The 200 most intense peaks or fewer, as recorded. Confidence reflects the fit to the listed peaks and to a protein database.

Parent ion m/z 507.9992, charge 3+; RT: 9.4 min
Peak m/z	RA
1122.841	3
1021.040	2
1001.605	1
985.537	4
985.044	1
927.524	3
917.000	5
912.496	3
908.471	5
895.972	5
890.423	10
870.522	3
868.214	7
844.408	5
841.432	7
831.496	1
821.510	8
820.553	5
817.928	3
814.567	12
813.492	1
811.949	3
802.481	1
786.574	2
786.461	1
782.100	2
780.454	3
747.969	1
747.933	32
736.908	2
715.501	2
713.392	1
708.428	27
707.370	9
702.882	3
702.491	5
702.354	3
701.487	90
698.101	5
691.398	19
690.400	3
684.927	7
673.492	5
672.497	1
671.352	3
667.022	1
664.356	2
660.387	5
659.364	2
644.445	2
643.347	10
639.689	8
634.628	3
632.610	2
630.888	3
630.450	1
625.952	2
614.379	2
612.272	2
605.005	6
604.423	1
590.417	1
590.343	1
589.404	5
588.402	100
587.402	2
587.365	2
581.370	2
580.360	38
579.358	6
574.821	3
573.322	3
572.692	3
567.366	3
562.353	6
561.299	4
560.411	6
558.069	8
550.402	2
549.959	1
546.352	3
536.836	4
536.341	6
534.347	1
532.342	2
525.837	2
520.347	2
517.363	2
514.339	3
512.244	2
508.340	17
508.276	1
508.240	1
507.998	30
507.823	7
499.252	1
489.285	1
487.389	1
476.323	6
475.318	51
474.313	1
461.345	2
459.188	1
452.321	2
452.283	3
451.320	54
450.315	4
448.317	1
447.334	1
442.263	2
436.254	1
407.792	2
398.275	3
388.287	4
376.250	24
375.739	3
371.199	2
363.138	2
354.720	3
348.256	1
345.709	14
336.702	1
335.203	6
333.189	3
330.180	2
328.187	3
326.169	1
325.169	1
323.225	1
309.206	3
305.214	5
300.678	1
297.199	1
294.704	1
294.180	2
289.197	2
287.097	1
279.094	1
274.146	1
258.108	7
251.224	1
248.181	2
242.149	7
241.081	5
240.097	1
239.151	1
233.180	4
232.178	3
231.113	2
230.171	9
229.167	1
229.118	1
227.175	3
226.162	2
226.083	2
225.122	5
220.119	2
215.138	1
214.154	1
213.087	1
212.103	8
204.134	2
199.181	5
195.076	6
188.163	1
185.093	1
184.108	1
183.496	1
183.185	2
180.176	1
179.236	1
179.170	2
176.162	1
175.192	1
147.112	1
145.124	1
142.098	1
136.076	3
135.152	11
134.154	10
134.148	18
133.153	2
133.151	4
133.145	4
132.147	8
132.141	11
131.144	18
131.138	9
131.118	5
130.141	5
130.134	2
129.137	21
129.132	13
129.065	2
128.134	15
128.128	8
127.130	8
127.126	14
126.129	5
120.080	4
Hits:
  (tmtpro)-AVLLLQEK(tmtpro) (confidence 0.99)
PTMs: a TMTpro tag on the N-terminus and a TMTpro tag on K8 | Monoisotopic mass: 1520.9787 Da | Intensity explained: 61% | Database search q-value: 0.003
Ions assigned: reporter = 126.13, reporter = 127.13, reporter = 127.13, reporter = 128.13, reporter = 128.13, reporter = 129.13, reporter = 129.14, reporter = 130.13, reporter = 130.14, reporter = 131.14, reporter = 131.14, reporter = 132.14, reporter = 132.15, reporter = 133.15, reporter = 133.15, reporter = 133.15, reporter = 134.15, reporter = 134.15, reporter = 135.15, internal LL-CO = 199.18, internal LQ-CO = 214.15, y1++ = 226.16, internal LL = 227.18, internal QE-H2O = 240.10, internal LQ = 242.15, internal QE = 258.11, tag ion = 305.21, y3-H2O++ = 345.71, a1+ = 348.26, b1+ = 376.25, y1+ = 451.32, y1+ M+1 = 452.32, b2+ = 475.32, b2+ M+1 = 476.32, parent+++ = 508.00, a3+ = 560.41, y2-H2O+ = 562.35, y2+ = 580.36, b3+ = 588.40, b3+ M+1 = 589.40, a4+ = 673.49, y3-H2O+ = 690.40, y3-NH3+ = 691.40, b4+ = 701.49, b4+ M+1 = 702.49, y3+ = 708.43, a5+ = 786.57, b5+ = 814.57, y4+ = 821.51

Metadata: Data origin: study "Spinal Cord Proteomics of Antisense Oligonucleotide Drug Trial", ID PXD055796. The biological source of the sample is Homo sapiens. Sample details: run type: fraction series; material: spinal cord tissue; extract: high-pH reversed-phase peptide fraction; fraction: 23. Cleaved with trypsin. Instrument used: Orbitrap Astral. Fragmentation used: HCD.